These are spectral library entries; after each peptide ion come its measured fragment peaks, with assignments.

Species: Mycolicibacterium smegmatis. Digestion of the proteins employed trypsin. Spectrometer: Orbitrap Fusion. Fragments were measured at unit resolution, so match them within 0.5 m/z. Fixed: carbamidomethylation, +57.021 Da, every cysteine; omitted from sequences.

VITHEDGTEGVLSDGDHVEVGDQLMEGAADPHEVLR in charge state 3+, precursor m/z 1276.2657
175.18 ... 17 [y1]
185.16 ... 11 [a2]
213.15 ... 8 [b2]
239.20 ... 10
262.22 ... 8
387.29 ... 10 [y3]
423.31 ... 8 [a4]
451.23 ... 10 [b4]
483.25 ... 7
580.33 ... 15 [b5]
695.38 ... 16 [b6]
750.46 ... 100 [y6]
751.45 ... 40 [y6 isotope]
752.40 ... 11
817.53 ... 12
882.16 ... 16 [b17^2]
931.69 ... 12 [b18^2]
932.53 ... 32
933.22 ... 39
934.09 ... 8
936.58 ... 7 [y8]
982.50 ... 7 [b9]
996.33 ... 14 [b19^2]
997.10 ... 8
1022.89 ... 9
1031.84 ... 12
1045.94 ... 9 [b20^2]
1064.60 ... 15 [y10]
1065.64 ... 9 [y10 isotope]
1116.15 ... 8
1131.80 ... 7 [b22^2]
1138.60 ... 8 [b11]
1179.67 ... 15
1180.65 ... 13
1187.95 ... 12 [y22^2]
1206.06 ... 13
1251.72 ... 7 [b12]
1252.56 ... 8 [b24^2]
1270.98 ... 12
1324.71 ... 9 [y12]
Conf.: 99%

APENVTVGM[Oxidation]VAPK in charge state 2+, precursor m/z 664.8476
129.13 ... 60 [y1-18]
130.07 ... 42
136.09 ... 97
141.13 ... 62 [a2]
147.01 ... 32 [y1]
169.08 ... 48 [b2]
175.18 ... 27
199.10 ... 36
226.13 ... 31 [y2-18]
227.11 ... 47
244.12 ... 100 [y2]
249.14 ... 94
277.23 ... 45
298.20 ... 33 [b3]
304.21 ... 28
315.24 ... 36 [y3]
322.19 ... 59
341.12 ... 56
403.21 ... 31
412.28 ... 36 [b4]
440.34 ... 29
476.17 ... 30
483.20 ... 48 [a5]
511.21 ... 39 [b5]
554.37 ... 45
557.18 ... 31
600.36 ... 28 [y6-18]
618.27 ... 37 [y6]
653.32 ... 32
717.41 ... 31 [y7]
722.31 ... 62
754.43 ... 58
818.52 ... 63 [y8]
821.42 ... 66
822.52 ... 36
950.56 ... 37
951.43 ... 34
967.55 ... 58
1051.62 ... 66
1052.51 ... 63
Conf.: 99%

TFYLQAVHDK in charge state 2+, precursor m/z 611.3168
130.18 ... 15 [y1-17]
136.09 ... 38 [imm(Y)]
159.11 ... 9
175.15 ... 19
200.19 ... 5
221.14 ... 100 [a2]
222.08 ... 16
223.05 ... 5
228.12 ... 19
232.13 ... 11 [b2-17]
249.17 ... 53 [b2]
253.20 ... 12
283.14 ... 11
285.04 ... 10
286.08 ... 10
299.19 ... 6
355.12 ... 18
356.09 ... 18
357.00 ... 14
399.19 ... 28 [y3]
400.09 ... 8 [y3 isotope]
405.10 ... 6
406.13 ... 6
412.23 ... 8 [b3]
498.35 ... 13 [y4]
534.31 ... 7
551.36 ... 7 [y5-18]
569.40 ... 14 [y5]
570.42 ... 7 [y5 isotope]
664.44 ... 7
679.43 ... 5 [y6-18]
680.48 ... 13 [y6-17]
697.45 ... 11 [y6]
698.38 ... 6 [y6 isotope]
810.49 ... 14 [y7]
811.46 ... 11
826.43 ... 5
897.47 ... 7
973.56 ... 24 [y8]
974.51 ... 17 [y8 isotope]
Conf.: 99%